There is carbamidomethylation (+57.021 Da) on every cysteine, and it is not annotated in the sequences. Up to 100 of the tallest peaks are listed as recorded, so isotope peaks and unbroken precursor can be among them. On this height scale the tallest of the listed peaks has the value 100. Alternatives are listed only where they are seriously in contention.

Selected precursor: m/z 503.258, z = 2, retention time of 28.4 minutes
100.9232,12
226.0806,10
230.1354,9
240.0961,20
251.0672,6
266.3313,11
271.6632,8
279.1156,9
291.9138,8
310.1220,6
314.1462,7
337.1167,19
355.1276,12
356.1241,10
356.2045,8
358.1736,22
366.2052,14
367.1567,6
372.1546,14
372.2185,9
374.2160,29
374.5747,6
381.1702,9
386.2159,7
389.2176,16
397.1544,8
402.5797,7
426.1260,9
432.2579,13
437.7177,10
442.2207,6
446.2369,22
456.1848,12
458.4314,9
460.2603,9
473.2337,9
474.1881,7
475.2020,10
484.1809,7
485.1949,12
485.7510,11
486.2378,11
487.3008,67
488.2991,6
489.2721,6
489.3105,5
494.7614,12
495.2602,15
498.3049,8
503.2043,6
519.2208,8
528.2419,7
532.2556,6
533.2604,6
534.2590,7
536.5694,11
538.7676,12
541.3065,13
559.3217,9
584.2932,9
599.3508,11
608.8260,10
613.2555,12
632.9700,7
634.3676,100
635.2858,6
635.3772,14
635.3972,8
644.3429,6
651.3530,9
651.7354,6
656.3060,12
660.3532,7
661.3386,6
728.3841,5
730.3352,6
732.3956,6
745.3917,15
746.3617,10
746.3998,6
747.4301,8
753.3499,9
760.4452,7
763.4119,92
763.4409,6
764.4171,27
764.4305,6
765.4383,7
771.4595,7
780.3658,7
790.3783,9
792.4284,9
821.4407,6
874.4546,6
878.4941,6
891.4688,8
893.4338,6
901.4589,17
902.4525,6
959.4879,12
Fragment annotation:
b2-NH3	226.0806
b3-NH3	355.1276
y3-H2O	356.2045
b3	372.1546
y3	374.2160
int. FLQ	389.2176
y7^2	446.2369
y4	487.3008
b4	519.2208
y5	634.3676
y6-H2O	745.3917
y6-H2O iso1	746.3998
y6	763.4119
y6 iso1	764.4171
y7-NH3	874.4546
y7	891.4688
First choice: NQEFLQAR
Estimated confidence: high
Elemental formula: C43H68N14O14
From protein: Nestin (NES, P48681)
Location: 374-381
Organism: Homo sapiens
Residues whose order the peaks leave open: Q6-R8

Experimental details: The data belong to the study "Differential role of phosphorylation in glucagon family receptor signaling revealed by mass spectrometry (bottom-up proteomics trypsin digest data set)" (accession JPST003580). Taxonomy: Homo sapiens. Sample details: strain: FreeStyle 293-F; material: cells; treatment: biotinylated GCGR antagonist; dose: 1 µM; time: 10 min. Digestion protease: trypsin.